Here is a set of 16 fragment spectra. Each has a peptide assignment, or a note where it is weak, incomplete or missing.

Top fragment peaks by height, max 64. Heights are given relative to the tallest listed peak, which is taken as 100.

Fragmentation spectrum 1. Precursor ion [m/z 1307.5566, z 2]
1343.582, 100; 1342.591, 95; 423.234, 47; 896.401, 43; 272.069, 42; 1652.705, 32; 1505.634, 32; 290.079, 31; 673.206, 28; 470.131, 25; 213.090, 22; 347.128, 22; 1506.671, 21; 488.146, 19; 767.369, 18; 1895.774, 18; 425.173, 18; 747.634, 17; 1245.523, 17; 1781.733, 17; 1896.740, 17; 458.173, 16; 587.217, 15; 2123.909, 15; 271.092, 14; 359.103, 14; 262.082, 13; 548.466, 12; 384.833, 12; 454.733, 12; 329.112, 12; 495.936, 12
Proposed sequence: EC[+57.0215]ESVLNEFYPSFDEQTDFTR via the M+1 peak
Est. probability: 0.95
Theoretical neutral mass: 2612.1013 Da | Bonds covered: 10 of 20 | Order taken from the database: E1-C2, E3-L6, S12-D14, Q16-D18, F19-R21
Ion assignments: a2 262.082, b2-H2O 272.069, b2 290.079, y3 423.234, b4-H2O 488.146, b5-H2O 587.217, y6 767.369, y7 896.401, y10 1245.523, y11 1342.591, y12 1505.634, y13 1652.705, y14 1781.733, y15 1895.774

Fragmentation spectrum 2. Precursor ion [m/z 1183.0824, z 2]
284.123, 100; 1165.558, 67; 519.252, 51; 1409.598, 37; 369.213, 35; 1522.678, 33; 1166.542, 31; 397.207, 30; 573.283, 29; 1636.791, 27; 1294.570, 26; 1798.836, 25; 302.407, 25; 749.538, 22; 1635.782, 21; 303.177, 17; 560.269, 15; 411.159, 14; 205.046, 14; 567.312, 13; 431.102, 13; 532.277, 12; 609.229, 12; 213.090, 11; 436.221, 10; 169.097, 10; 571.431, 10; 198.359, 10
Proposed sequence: GIPADIYLIDEPSAYLDSEQR
Est. probability: 0.90
Theoretical neutral mass: 2364.1485 Da | Bonds covered: 8 of 20 | Specificity: one end was not made by the enzyme | Order taken from the database: G1-I6, P12-D17, S18-E19, Q20-R21
Ion assignments: internal PA 169.097, internal PAD 284.123, y2 303.177, internal IPAD 397.207, b5-H2O 436.221, y4 519.252, internal PSAYL 532.277, internal PADIY 560.269, b6 567.312, y10 1165.558, y11 1294.570, y12 1409.598, y13 1522.678, y14 1635.782, y14 isotope 1636.791, y15 1798.836

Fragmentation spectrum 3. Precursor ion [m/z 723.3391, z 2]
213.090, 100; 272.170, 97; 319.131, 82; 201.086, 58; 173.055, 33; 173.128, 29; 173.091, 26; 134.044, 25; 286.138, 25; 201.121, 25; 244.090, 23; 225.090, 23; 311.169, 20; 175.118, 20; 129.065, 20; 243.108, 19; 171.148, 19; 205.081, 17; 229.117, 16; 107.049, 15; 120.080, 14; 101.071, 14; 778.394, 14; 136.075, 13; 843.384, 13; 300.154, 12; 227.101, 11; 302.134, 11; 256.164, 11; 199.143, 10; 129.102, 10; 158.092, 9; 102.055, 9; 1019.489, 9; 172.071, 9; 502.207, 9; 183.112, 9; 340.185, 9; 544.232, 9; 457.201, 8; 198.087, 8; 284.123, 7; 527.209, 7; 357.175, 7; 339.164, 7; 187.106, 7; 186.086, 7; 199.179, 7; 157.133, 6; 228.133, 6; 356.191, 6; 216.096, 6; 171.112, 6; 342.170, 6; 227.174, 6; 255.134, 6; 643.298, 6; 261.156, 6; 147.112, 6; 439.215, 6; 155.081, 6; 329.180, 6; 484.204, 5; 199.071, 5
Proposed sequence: AEVSDVGNAILDGAD
Est. probability: 0.80
Ion assignments: Imm-E 102.055, y1 134.044, a2 173.091, b2 201.086, y2 205.081, y3-H2O 244.090, b3 300.154, b5-H2O 484.204, b5 502.207, b9 843.384

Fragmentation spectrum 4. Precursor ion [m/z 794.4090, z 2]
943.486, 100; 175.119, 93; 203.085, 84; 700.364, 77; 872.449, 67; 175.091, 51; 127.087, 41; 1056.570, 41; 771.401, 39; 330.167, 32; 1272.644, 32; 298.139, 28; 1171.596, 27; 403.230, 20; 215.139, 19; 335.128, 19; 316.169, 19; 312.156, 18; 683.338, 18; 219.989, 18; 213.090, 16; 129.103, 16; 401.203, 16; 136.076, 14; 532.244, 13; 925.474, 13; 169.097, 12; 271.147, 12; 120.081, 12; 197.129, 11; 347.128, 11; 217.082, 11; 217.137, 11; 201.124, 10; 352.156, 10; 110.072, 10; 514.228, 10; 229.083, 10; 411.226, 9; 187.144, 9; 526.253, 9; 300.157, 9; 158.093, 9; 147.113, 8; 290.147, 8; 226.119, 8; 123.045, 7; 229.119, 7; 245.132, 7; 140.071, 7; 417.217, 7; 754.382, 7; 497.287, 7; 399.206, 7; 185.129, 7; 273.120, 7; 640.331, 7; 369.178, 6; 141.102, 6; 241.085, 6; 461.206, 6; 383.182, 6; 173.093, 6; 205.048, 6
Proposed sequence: AMITDIATAPAEIDR
Est. probability: 0.99
Theoretical neutral mass: 1586.7974 Da | Bonds covered: 11 of 14 | Specificity: one end was not made by the enzyme | Order taken from the database: A1-M2, P10-E12
Ion assignments: internal AP-CO 141.102, y1-NH3 158.093, internal AP 169.097, internal AT 173.093, a2 175.091, y1 175.119, internal IA 185.129, internal IT-CO 187.144, internal IT-H2O 197.129, internal DI-CO 201.124, b2 203.085, internal IT 215.139, internal TD 217.082, internal MI-CO 217.137, internal DI 229.119, internal MI 245.132, y2-NH3 273.120, y2 290.147, internal PAE 298.139, internal DIA 300.157, internal ITD-H2O 312.156, b3 316.169, internal ITD 330.167, internal APAE 369.178, b4-H2O 399.206, internal TDIA 401.203, y3 403.230, internal PAEI 411.226, b4 417.217, internal MITD 461.206, internal PAEID 526.253, b5 532.244, y6-NH3 683.338, y6 700.364, y7 771.401, y8 872.449, y9-H2O 925.474, y9 943.486, y10 1056.570, y11 1171.596, y12 1272.644

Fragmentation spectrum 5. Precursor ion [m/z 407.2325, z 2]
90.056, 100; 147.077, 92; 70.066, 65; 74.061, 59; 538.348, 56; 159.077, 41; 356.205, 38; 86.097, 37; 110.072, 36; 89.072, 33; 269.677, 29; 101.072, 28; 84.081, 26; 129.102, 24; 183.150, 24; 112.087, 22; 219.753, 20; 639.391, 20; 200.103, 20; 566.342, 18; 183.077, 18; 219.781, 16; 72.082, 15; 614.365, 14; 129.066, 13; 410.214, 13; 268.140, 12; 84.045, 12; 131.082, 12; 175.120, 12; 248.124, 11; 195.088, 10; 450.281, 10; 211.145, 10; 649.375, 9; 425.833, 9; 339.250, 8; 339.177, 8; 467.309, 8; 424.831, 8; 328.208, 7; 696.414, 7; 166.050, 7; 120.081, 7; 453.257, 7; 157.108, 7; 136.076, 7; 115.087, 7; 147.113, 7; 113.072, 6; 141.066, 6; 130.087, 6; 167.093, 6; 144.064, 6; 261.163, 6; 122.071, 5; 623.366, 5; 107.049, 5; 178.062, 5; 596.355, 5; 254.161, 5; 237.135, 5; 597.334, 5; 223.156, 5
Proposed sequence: AQRPITGA
Est. probability: 0.99
Theoretical neutral mass: 812.4505 Da | Bonds covered: 6 of 7 | Specificity: one end was not made by the enzyme | Order taken from the database: A1-Q2
Ion assignments: Imm-P 70.066, Imm-T 74.061, Imm-Q-NH3 84.045, Imm-L/I 86.097, y1 90.056, Imm-Q 101.072, Imm-R-NH3 112.087, y2-H2O 129.066, y2 147.077, b2-NH3 183.077, b2 200.103, y3 248.124, a3 328.208, b3-NH3 339.177, b3 356.205, b4 453.257, a5 538.348, b5 566.342, y6-H2O 596.355, y6-NH3 597.334, y6 614.365, b6-H2O 649.375

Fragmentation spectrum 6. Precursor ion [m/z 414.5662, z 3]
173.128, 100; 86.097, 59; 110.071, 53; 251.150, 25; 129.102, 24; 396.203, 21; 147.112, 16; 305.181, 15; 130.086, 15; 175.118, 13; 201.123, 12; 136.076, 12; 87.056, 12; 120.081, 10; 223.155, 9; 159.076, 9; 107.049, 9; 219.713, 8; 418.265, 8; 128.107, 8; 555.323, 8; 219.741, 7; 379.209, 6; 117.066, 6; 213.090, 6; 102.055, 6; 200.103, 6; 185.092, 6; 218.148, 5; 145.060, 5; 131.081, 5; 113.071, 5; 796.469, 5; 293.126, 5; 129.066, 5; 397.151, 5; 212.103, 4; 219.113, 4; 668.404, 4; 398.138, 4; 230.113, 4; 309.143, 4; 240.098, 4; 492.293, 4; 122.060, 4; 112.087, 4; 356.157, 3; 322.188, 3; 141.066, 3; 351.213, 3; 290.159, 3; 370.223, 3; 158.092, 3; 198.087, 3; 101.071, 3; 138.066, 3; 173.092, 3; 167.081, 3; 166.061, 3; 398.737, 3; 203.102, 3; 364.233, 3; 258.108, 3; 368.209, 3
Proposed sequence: SLSGTGALHISAK
Est. probability: 0.99
Theoretical neutral mass: 1240.6776 Da | Bonds covered: 9 of 12 | Specificity: one end was not made by the enzyme | Order taken from the database: S1-L2, S3-T5
Ion assignments: Imm-L/I 86.097, internal GA-CO 101.071, Imm-H 110.071, internal SG-CO 117.066, internal GA 129.066, y1-H2O 129.102, y1-NH3 130.086, internal GT-CO 131.081, internal GT-H2O 141.066, internal SG 145.060, y1 147.112, internal GT 159.076, a2 173.128, b2 201.123, internal TGA-H2O 212.103, y2 218.148, internal LH-CO 223.155, internal TGA 230.113, internal LH 251.150, y3 305.181, internal ALH 322.188, internal LHI 364.233, y7++ 370.223, internal GALH 379.209, y8++ 398.737, y4 418.265, y5 555.323, y6 668.404, y8 796.469

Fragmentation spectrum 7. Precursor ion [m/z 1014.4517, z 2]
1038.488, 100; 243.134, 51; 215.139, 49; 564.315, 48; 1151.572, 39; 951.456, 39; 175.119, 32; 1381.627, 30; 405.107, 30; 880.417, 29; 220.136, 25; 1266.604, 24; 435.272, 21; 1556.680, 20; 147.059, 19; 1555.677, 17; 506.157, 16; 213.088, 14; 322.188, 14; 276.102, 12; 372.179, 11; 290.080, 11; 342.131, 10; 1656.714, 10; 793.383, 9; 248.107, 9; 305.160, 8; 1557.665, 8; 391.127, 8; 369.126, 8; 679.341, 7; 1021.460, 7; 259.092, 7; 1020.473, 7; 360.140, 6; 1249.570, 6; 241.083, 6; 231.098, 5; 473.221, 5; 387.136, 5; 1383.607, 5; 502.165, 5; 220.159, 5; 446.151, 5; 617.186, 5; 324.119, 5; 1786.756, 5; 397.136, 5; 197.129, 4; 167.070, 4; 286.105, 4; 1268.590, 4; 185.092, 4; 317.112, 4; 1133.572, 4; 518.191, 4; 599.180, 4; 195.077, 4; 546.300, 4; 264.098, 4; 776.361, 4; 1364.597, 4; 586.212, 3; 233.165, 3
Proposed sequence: LEETC[+71.0371]DDISASNDELFR
Est. probability: 0.90
Theoretical neutral mass: 2026.8790 Da | Bonds covered: 15 of 16 | Order taken from the database: L1-E2
Ion assignments: y1 175.119, internal ET-H2O 213.088, a2 215.139, internal ET 231.098, internal EE-H2O 241.083, b2 243.134, internal TC[+71.0371]-CO 248.107, internal EE 259.092, internal TC[+71.0371] 276.102, internal C[+71.0371]D 290.080, y2-NH3 305.160, internal SND 317.112, y2 322.188, internal EET-H2O 342.131, internal EET 360.140, b3 372.179, internal TC[+71.0371]D 391.127, internal C[+71.0371]DD 405.107, y3 435.272, internal SNDE 446.151, b4 473.221, internal TC[+71.0371]DD 506.157, internal C[+71.0371]DDI 518.191, y4-H2O 546.300, y4 564.315, y5 679.341, y6-NH3 776.361, y6 793.383, y7 880.417, y8 951.456, y9-H2O 1020.473, y9-NH3 1021.460, y9 1038.488, y10 1151.572, y11-NH3 1249.570, y11 1266.604, y12-NH3 1364.597, y12 1381.627, y13 1555.677, y13 isotope 1556.680, y14 1656.714

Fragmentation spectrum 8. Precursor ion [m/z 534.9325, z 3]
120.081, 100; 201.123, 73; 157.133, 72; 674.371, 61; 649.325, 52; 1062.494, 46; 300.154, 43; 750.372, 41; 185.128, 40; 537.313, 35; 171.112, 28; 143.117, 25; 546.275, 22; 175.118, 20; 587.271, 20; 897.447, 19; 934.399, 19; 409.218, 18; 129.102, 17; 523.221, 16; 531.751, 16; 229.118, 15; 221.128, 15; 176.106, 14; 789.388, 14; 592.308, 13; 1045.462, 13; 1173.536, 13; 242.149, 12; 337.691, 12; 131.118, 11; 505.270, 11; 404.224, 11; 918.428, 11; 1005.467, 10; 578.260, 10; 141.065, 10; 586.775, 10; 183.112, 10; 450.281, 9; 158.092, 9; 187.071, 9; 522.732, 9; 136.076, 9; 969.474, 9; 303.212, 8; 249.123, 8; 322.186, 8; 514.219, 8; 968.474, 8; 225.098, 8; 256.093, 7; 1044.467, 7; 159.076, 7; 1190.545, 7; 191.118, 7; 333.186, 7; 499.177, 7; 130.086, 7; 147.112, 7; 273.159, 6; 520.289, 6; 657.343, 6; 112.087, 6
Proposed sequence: LADLQGSEDHSFRK
Est. probability: 0.99
Theoretical neutral mass: 1601.7798 Da | Bonds covered: 10 of 13 | Specificity: one end was not made by the enzyme | Order taken from the database: L1-A2, S7-D9
Ion assignments: Imm-R-NH3 112.087, Imm-F 120.081, y1-H2O 129.102, y1-NH3 130.086, y1 147.112, a2 157.133, internal AD-CO 159.076, b2 185.128, internal AD 187.071, internal DL-CO 201.123, internal HS 225.098, internal DL 229.118, internal LQ 242.149, b3 300.154, y2 303.212, y5++ 337.691, y3 450.281, y4-NH3 520.289, y9++ 531.751, y4 537.313, y10-H2O++ 586.775, y10-NH3++ 587.271, y5-NH3 657.343, y5 674.371, y8 1005.467, y9-NH3 1045.462, y9 1062.494, y10-NH3 1173.536, y10 1190.545

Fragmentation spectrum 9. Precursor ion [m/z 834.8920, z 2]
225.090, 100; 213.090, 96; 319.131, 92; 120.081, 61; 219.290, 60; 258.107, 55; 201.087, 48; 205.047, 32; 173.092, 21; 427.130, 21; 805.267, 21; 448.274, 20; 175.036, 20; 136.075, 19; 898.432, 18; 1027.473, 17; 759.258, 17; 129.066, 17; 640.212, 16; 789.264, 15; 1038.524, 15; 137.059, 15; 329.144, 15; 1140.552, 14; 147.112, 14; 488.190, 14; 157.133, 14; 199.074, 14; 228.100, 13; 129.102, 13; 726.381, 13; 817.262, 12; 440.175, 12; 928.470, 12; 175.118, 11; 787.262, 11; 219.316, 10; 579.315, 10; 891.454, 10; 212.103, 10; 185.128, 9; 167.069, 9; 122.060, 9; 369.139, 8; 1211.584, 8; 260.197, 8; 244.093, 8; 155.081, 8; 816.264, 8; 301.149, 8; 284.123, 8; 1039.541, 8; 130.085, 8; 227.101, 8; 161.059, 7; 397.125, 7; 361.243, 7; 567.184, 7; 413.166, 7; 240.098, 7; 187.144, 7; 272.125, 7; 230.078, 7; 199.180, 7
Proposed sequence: AEGAEAIEGDFMSTLK
Est. probability: 0.99
Theoretical neutral mass: 1667.7713 Da | Bonds covered: 13 of 15 | Specificity: one end was not made by the enzyme | Order taken from the database: A1-E2, G9-D10
Ion assignments: Imm-F 120.081, y1-H2O 129.102, y1-NH3 130.085, y1 147.112, a2 173.092, b2 201.087, b3-H2O 240.098, b3 258.107, y2 260.197, internal AEA 272.125, a4 301.149, b4 329.144, y3 361.243, b5-H2O 440.175, y4 448.274, y5 579.315, y6 726.381, y8 898.432, y9 1027.473, y10 1140.552, y11 1211.584

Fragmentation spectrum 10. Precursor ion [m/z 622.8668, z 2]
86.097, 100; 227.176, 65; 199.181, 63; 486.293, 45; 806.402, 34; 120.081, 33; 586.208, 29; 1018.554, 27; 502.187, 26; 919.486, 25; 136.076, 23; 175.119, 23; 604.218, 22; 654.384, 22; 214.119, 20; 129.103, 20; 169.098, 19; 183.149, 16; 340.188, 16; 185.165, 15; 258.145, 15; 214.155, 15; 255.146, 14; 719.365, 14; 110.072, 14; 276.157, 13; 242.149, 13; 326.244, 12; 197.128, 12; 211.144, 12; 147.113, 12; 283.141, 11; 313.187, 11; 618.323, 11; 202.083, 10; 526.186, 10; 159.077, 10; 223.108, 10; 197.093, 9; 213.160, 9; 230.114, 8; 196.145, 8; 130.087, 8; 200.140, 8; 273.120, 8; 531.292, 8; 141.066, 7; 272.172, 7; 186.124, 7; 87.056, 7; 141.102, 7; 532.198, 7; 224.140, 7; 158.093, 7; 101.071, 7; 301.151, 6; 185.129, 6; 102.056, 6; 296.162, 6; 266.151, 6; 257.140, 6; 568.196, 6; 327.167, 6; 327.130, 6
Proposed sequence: IIVLSTSGTTPR
Est. probability: 0.99
Theoretical neutral mass: 1243.7136 Da | Bonds covered: 8 of 11 | Specificity: one end was not made by the enzyme | Order taken from the database: G8-T10
Ion assignments: Imm-L/I 86.097, y1-NH3 158.093, y1 175.119, a2 199.181, b2 227.176, y2-NH3 255.146, y2 272.172, y6-NH3++ 301.151, b3 326.244, y5 531.292, y6 618.323, y7 719.365, y8 806.402, y9 919.486, y10 1018.554

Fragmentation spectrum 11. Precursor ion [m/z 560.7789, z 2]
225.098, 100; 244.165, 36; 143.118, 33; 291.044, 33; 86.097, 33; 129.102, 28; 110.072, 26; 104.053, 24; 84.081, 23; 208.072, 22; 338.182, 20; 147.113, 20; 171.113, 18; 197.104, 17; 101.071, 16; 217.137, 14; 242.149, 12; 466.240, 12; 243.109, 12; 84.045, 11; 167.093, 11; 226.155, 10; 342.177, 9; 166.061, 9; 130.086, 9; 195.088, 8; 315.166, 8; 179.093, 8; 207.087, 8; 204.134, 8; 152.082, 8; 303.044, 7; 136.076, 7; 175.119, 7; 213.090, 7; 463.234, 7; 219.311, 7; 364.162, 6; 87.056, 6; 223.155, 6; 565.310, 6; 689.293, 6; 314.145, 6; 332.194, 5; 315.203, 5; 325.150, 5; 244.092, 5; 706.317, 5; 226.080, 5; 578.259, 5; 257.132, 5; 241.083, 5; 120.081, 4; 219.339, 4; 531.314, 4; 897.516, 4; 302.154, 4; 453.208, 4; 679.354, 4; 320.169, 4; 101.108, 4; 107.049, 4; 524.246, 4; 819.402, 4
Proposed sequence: AVMIQDMQGK
Est. probability: 0.99
Theoretical neutral mass: 1119.5417 Da | Bonds covered: 8 of 9 | Specificity: one end was not made by the enzyme | Order taken from the database: A1-V2
Ion assignments: Imm-Q-NH3 84.045, Imm-K-NH3 84.081, Imm-L/I 86.097, Imm-Q 101.071, Imm-K 101.108, Imm-M 104.053, y1-H2O 129.102, y1-NH3 130.086, a2 143.118, y1 147.113, b2 171.113, y2 204.134, b3 302.154, y3-NH3 315.166, y3 332.194, y4 463.234, y5 578.259, y6-NH3 689.293, y6 706.317, y7 819.402

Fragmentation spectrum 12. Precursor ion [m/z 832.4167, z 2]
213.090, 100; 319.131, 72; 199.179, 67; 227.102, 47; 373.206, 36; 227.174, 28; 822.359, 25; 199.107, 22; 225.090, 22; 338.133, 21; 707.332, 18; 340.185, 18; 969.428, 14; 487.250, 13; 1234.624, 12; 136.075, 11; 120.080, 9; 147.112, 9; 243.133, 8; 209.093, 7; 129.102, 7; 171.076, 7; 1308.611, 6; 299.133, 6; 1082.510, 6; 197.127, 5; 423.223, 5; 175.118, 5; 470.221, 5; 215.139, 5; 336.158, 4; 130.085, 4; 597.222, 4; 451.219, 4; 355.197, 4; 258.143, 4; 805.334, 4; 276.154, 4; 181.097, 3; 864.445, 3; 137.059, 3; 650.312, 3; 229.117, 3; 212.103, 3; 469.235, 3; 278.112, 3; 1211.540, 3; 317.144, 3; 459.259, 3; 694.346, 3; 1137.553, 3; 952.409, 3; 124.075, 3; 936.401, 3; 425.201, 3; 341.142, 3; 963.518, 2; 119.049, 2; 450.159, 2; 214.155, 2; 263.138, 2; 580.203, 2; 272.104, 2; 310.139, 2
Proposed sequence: LIEPELFN[+0.9840]GYNPEK
Est. probability: 0.99
Theoretical neutral mass: 1662.8141 Da | Bonds covered: 11 of 13 | Order taken from the database: P4-E5
Ion assignments: Imm-F 120.080, y1-H2O 129.102, y1-NH3 130.085, Imm-Y 136.075, y1 147.112, a2 199.179, b2 227.174, y2-H2O 258.143, y2 276.154, internal IEP 340.185, internal NPE 341.142, y3-H2O 355.197, y3 373.206, internal N[+0.9840]GYN 450.159, y4-H2O 469.235, y4-NH3 470.221, y4 487.250, y5 650.312, y6 707.332, y7-NH3 805.334, y7 822.359, y8-NH3 952.409, y8 969.428, y9 1082.510, y11 1308.611

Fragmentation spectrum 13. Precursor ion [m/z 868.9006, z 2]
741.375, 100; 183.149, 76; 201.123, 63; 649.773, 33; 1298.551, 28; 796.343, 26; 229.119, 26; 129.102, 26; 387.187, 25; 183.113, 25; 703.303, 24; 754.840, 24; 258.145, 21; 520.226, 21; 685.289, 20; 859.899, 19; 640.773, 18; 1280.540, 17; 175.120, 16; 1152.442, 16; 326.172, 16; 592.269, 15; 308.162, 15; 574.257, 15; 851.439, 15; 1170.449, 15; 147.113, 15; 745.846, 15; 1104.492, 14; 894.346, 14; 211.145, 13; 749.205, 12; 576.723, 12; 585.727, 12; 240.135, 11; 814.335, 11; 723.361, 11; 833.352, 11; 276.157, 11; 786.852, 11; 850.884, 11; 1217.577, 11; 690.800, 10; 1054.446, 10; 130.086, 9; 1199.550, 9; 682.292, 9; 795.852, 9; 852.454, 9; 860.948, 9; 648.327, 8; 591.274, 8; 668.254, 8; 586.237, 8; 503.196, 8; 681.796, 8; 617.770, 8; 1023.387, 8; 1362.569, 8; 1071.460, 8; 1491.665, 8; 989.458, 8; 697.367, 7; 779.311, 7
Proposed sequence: EVPIPEEEKKDEEK, carrying a calcium ion in place of two protons (+37.947 Da) at an undetermined site
Est. probability: 0.90
Ion assignments: y1-H2O 129.102, y1-NH3 130.086, y1 147.113, internal PI-CO 183.149, a2 201.123, internal PI 211.145, b2 229.119, y2-H2O 258.145, y2 276.157, b3-H2O 308.162, b3 326.172, y3-H2O 387.187, y4-NH3 503.196, y4 520.226, y10-H2O++ 640.773, y5 648.327, y10++ 649.773, b6-H2O 685.289, b6 703.303, y12-H2O++ 745.846, y12++ 754.840, b13-H2O++ 786.852, b13++ 795.852, b7-H2O 814.335, precursor-H2O++ 859.899, b9-H2O 1071.460, b10-H2O 1199.550, b10 1217.577, y10-H2O 1280.540, y10 1298.551, y12-NH3 1491.665

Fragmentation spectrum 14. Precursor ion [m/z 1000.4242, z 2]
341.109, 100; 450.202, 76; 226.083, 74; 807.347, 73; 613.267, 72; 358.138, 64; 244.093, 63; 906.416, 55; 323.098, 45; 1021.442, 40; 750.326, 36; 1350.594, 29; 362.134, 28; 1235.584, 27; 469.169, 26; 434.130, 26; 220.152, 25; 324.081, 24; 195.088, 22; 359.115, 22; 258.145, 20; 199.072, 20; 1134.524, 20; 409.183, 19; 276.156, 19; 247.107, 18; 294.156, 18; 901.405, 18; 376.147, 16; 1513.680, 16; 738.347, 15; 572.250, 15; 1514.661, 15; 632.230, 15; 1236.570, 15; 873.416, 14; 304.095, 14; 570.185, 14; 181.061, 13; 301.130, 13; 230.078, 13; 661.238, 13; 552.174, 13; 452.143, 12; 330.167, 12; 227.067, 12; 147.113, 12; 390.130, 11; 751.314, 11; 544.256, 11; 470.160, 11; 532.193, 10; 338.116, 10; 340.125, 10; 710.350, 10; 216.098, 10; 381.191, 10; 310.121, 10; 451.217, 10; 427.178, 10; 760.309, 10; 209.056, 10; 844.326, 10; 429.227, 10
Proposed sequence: ENDQYDTLDVGHYC[+71.0371]EK
Est. probability: 0.90
Theoretical neutral mass: 1998.8265 Da | Bonds covered: 12 of 15 | Order taken from the database: E1-N2, D3-Y5
Ion assignments: y1 147.113, internal GH 195.088, a2 216.098, b2-H2O 226.083, b2-NH3 227.067, internal ND 230.078, b2 244.093, y2-H2O 258.145, y2 276.156, internal VGH 294.156, internal HY 301.130, internal C[+71.0371]E 304.095, internal YC[+71.0371]-CO 310.121, internal DTL 330.167, internal YC[+71.0371] 338.116, b3-H2O 341.109, internal NDQ 358.138, internal DVGH 409.183, y3 450.202, b4-H2O 469.169, y4 613.267, b5-H2O 632.230, y5 750.326, y6 807.347, y7 906.416, y8 1021.442, y9 1134.524, y10 1235.584, y11 1350.594

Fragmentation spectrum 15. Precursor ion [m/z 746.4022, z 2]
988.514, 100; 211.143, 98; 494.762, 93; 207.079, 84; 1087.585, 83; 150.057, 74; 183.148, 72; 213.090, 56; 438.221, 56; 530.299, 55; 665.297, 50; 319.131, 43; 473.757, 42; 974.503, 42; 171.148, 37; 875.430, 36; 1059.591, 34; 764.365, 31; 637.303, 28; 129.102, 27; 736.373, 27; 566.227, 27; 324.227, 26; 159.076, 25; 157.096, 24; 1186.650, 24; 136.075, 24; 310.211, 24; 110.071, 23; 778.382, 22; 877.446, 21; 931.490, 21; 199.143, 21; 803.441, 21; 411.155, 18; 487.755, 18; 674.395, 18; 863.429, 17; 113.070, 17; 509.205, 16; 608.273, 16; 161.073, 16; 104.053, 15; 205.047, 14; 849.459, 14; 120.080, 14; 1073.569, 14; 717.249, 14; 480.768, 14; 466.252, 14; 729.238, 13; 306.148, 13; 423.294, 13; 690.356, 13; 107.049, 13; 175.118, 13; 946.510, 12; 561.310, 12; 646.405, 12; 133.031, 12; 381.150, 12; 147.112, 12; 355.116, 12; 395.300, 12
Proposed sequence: LPLVGGHEGAGVVVGM
Est. probability: 0.99
Theoretical neutral mass: 1490.7915 Da | Bonds covered: 11 of 15 | Specificity: one end was not made by the enzyme | Order taken from the database: L1-P2, G5-H7, G9-A10
Ion assignments: Imm-M 104.053, Imm-H 110.071, internal VG-CO 129.102, y1 150.057, internal VG 157.096, internal VV-CO 171.148, a2 183.148, internal VV 199.143, y2 207.079, b2 211.143, y3 306.148, internal PLV 310.211, b3 324.227, internal GGHE 381.150, a4 395.300, b4 423.294, b10++ 466.252, b11++ 494.762, y6 561.310, a7 646.405, b7 674.395, b8 803.441, b10 931.490, b11 988.514, a12 1059.591, b12 1087.585, b13 1186.650

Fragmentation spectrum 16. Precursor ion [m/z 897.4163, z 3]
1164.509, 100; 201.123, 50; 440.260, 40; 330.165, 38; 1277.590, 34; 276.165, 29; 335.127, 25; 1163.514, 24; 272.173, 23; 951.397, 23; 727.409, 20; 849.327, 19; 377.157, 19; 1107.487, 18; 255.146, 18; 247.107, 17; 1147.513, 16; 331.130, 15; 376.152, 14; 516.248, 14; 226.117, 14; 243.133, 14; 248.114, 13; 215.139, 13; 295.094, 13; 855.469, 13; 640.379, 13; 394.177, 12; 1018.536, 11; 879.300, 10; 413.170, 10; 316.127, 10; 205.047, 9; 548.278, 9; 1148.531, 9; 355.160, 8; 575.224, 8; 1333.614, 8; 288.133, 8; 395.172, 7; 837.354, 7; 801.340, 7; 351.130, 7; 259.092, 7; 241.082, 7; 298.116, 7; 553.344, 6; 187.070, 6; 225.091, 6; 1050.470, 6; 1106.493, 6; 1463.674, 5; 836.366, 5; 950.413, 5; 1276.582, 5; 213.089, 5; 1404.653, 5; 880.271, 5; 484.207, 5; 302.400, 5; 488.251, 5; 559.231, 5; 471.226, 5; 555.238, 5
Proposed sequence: EILSNEDPQEEAGEEYQSSLPAPR via the M+2 peak
Est. probability: 0.80
Close rivals: EILSN[+0.9840]EDPQEEAGEEYQSSLPAPR via the M+1 peak (confidence 0.05)
Ion assignments under the best match: a2 215.139, b2 243.133, y2-NH3 255.146, y2 272.173, internal PQE 355.160, y4 440.260, y5 553.344, internal PQEEA 555.238, y6 640.379, y7 727.409, y8 855.469, y9 1018.536, y12 1333.614, y13 1404.653

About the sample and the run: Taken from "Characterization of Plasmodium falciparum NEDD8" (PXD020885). Origin (species): Saccharomyces cerevisiae. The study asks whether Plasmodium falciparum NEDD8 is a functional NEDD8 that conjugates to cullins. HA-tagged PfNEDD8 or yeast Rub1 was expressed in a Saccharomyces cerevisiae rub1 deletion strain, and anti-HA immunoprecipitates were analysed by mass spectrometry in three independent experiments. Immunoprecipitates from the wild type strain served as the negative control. Conditions of this sample: strain: BY4741; material: anti-HA immunoprecipitate of cell lysate; genotype: rub1 deletion expressing HA-tagged P. falciparum NEDD8; treatment: anti-HA immunoprecipitation; medium: YPD; extract: in-gel tryptic digest. The digestion used trypsin. Which instrument and fragmentation? Q Exactive HF and HCD.